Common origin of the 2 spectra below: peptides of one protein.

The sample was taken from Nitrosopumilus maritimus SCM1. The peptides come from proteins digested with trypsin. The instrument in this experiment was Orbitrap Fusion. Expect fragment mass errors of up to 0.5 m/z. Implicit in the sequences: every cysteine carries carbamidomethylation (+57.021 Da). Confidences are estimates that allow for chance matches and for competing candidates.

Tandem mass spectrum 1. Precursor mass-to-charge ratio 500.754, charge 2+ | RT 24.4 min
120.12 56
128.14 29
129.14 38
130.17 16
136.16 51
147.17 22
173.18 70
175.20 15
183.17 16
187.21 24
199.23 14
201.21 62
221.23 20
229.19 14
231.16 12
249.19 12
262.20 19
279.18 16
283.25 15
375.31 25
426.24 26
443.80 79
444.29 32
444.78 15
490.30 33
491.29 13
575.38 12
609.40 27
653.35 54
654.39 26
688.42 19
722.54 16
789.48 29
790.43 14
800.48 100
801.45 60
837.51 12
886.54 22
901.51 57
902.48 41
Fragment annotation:
ion	m/z
y1 +K	147.17
y2 +D	262.20
y3 +L	375.31
y4 +D	490.30
y5 +Y	653.35
y6 +F	800.48
y7 +T	901.51
b2 +VT	201.21
y1-H2O	129.14
b2-H2O	183.17
a2	173.18
F immonium	120.12
Y immonium	136.16
y4 iso1	491.29
y5 iso1	654.39
y6 iso1	801.45
y7 iso1	902.48
Candidate peptides:
* VTFYDLDK - very strong, 99%

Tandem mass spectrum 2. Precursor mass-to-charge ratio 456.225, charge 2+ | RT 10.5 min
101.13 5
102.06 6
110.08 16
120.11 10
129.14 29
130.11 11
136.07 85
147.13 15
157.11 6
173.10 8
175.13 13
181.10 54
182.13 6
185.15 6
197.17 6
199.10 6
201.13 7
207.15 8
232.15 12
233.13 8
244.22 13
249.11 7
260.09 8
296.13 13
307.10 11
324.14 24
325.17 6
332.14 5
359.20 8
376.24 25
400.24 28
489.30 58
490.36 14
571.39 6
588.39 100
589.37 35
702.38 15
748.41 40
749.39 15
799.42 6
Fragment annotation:
ion	m/z
y1 +R	175.13
y3 +SN	376.24
y4 +L	489.30
y5 +V	588.39
y6 +C	748.41
b2 +YC	324.14
y1-H2O	157.11
y3-NH3	359.20
y5-NH3	571.39
b2-NH3	307.10
a2	296.13
y4 iso1	490.36
y5 iso1	589.37
y6 iso1	749.39
Candidate peptides:
* YCVLSNR - very strong, 99%

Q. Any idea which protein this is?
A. DNA polymerase (Nmar_0948, A9A2D3).

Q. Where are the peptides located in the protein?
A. VTFYDLDK (262-269), YCVLSNR (666-672).

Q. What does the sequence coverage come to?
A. 2% coverage, from 15 of 852 residues.